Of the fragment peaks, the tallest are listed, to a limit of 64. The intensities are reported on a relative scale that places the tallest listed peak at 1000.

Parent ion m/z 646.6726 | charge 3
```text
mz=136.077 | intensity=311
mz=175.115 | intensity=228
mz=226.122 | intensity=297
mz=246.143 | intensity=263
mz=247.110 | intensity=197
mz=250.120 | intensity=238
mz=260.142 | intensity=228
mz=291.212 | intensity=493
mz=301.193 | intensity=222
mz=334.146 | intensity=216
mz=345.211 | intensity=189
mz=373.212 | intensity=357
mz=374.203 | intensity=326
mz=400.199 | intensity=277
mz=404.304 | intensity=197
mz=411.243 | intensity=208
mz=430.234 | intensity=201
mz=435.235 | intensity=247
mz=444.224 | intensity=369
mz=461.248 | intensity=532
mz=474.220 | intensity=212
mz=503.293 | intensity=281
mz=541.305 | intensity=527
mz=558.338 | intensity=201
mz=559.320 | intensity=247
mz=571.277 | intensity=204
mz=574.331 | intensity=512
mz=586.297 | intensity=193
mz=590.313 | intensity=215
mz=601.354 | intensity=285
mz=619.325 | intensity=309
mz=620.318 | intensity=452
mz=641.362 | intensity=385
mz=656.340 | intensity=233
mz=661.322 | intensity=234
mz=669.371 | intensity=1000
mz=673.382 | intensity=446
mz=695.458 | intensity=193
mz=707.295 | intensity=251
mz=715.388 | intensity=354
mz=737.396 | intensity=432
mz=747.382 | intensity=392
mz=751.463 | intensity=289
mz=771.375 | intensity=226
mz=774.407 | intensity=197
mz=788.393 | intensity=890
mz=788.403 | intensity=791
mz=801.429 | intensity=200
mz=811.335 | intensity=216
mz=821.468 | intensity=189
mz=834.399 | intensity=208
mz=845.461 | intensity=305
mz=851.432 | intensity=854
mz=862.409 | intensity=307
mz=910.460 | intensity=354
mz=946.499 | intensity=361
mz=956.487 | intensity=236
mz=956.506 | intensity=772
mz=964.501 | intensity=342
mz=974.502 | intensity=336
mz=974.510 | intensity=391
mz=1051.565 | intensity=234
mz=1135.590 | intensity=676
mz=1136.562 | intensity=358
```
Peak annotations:
m/z 175.115: y_1 +R
m/z 461.248: y_4 +SQA
m/z 574.331: y_5 +L
m/z 737.396: y_6 +Y
m/z 851.432: y_7 +N
m/z 1051.565: y_9 +SI
m/z 558.338: b_4
m/z 673.382: b_5 +D
m/z 788.403: b_6 +D
m/z 974.502: b_8 +VS
m/z 444.224: y_4-17
m/z 834.399: y_7-17
m/z 946.499: y_8-18
m/z 656.340: b_5-17
m/z 771.375: b_6-17
m/z 435.235: b_7-18(2+)
m/z 956.487: b_8-18
m/z 774.407: b_13-17(2+)
m/z 136.077: imm Y
Possible identities:
1. [+144.1021]-GRLSDDVSINYLSQAR: very high
Mods: an iTRAQ 4-plex tag on the N-terminus; Monoisotopic mass: 1937.0088 Da; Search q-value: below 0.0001; Species: Acidithiobacillus ferrooxidans; Observed mass: 1936.996 Da; Order not shown by the fragments: G1-S4, S13-A15

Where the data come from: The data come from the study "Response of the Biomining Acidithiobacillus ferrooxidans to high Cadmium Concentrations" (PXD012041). Sampled organism(s): Acidithiobacillus ferrooxidans ATCC 53993. The peptides result from digestion with trypsin. Instrument = TripleTOF 5600.